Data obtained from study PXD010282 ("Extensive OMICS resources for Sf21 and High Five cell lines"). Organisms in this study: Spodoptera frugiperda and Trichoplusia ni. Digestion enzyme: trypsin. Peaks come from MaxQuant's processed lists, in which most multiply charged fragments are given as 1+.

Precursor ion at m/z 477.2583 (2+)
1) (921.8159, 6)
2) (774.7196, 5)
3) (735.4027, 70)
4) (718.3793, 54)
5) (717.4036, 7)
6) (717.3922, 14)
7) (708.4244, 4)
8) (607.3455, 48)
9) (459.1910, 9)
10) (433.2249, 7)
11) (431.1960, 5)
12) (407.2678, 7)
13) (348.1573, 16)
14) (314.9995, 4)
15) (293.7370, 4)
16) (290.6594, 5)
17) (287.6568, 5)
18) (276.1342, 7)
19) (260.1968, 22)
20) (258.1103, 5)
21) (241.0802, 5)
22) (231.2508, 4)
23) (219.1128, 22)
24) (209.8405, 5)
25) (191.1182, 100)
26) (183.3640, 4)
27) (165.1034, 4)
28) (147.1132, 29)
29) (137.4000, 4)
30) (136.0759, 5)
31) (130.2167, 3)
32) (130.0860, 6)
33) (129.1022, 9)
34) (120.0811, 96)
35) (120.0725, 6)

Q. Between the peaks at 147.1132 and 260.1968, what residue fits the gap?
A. The distance between the peaks is 113.0836, which fits the residue mass of leucine or isoleucine (L/I), 113.0841.

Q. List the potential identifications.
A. AFQEAFIK
Probability correct: 0.98
Close rivals: none close

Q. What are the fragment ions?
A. 191.1182 a2 | 120.0811 imm(F) | 735.4027 y6 | 718.3793 y6-NH3 | 607.3455 y5 | 147.1132 y1 | 219.1128 b2 | 260.1968 y2 | 348.1573 EAF internal | 717.3922 y6-H2O | 129.1022 y1-H2O | 459.1910 b4-NH3 | 407.2678 y3 | 276.1342 FQ internal | 433.2249 y7-NH3^2+ | 130.0860 y1-NH3 | 258.1103 QE internal

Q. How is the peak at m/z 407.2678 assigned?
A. It is y3 at m/z 407.2678: the last 3 residues (FIK), charge 1+.

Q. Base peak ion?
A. The ion a2 gives the peak at m/z 191.1182; it corresponds to the first 2 residues (AF), charge 1+, minus CO.

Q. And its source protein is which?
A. SFRICE_017305 (SFRICE_017305, A0A2H1VRH3, Spodoptera frugiperda), residues 335 to 342 (other genes whose proteins hold it: 2).